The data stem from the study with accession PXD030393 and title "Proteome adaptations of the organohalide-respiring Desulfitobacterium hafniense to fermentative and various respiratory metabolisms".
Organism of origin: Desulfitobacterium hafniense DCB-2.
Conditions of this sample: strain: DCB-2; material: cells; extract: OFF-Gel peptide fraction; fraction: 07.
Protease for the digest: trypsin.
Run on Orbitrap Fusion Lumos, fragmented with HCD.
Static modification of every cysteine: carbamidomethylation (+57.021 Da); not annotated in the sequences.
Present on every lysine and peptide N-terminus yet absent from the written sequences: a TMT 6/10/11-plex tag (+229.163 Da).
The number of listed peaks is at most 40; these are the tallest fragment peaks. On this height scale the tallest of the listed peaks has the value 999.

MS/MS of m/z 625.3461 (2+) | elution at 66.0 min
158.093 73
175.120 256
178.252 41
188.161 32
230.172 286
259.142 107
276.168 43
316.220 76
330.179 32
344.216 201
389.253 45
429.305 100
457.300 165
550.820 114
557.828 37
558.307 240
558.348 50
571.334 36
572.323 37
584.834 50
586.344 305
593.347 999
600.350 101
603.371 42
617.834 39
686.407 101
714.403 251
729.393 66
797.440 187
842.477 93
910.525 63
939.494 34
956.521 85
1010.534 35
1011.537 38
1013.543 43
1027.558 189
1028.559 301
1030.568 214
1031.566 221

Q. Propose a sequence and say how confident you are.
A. NIEQM[Oxidation]LTR, near certain

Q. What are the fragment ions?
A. 593.347 [precursor-CH4SO 2+] | 586.344 [b3] | 230.172 [whole tag] | 175.120 [y1] | 714.403 [b4] | 344.216 [b1] | 797.440 [b5-CH4SO] | 457.300 [b2] | 259.142 [y2-NH3] | 600.350 [y5-CH4SO] | 686.407 [a4] | 429.305 [a2] | 842.477 [y7-CH4SO] | 956.521 [b6-H2O] | 316.220 [a1] | 158.093 [y1-NH3] | 729.393 [y6-CH4SO] | 910.525 [b6-CH4SO] | 558.348 [a3] | 389.253 [y3] | 276.168 [y2]

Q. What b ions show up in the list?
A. b1, b2, b3 and b4.